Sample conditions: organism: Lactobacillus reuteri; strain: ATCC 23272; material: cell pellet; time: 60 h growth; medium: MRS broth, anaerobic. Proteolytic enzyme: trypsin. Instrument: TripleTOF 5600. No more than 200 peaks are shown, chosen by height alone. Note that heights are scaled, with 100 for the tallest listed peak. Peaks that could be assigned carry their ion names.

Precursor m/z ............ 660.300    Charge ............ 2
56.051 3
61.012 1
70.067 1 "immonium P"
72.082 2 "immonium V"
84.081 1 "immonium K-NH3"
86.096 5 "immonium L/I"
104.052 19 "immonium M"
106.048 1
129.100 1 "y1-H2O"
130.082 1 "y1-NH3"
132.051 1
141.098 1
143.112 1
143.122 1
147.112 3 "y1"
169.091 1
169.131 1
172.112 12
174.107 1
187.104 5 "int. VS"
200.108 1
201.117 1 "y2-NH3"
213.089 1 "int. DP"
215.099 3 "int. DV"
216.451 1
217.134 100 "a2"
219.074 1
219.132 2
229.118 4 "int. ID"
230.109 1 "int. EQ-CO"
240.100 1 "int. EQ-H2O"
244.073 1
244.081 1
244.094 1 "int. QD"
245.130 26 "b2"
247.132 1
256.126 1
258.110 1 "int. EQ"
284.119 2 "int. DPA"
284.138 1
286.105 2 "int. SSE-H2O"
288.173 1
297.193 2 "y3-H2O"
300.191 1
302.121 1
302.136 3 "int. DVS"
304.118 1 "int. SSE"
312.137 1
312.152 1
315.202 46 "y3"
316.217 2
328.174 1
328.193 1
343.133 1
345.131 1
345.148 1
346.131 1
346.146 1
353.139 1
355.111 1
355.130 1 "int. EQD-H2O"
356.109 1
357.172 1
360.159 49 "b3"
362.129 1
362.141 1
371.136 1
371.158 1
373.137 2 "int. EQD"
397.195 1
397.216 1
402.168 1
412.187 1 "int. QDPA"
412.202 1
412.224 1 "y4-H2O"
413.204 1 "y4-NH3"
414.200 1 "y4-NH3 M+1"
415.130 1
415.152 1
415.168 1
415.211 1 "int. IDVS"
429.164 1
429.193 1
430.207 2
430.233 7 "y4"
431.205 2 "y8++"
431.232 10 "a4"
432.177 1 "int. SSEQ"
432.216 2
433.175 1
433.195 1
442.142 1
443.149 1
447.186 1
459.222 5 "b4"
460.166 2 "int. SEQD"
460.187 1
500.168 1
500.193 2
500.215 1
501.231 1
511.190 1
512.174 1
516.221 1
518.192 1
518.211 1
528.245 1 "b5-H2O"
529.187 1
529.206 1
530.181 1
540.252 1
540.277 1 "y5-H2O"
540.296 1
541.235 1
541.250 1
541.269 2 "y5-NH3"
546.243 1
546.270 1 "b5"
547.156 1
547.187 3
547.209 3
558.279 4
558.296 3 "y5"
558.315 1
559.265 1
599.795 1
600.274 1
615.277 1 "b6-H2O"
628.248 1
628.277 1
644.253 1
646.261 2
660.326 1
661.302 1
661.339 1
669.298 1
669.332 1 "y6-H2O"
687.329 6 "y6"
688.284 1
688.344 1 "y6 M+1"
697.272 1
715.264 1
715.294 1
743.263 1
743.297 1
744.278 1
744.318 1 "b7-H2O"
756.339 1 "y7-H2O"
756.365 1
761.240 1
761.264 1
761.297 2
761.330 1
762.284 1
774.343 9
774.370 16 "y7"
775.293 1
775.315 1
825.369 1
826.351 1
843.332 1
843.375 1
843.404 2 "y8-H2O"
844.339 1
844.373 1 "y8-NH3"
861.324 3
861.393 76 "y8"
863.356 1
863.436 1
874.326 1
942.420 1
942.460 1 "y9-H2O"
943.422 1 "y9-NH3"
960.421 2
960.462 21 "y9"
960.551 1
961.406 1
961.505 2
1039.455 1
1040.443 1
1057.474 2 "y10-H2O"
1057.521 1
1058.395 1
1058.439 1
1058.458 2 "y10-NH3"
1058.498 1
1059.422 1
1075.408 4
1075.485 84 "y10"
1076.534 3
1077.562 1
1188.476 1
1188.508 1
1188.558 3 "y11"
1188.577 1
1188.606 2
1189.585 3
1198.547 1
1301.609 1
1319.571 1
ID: MIDVSSEQDPAK
Assignment confidence: confident, 99%
Modifications: none
Taxon: Limosilactobacillus reuteri
Neutral mass: 1318.585 Da
Residues whose order the peaks leave open: P10-A11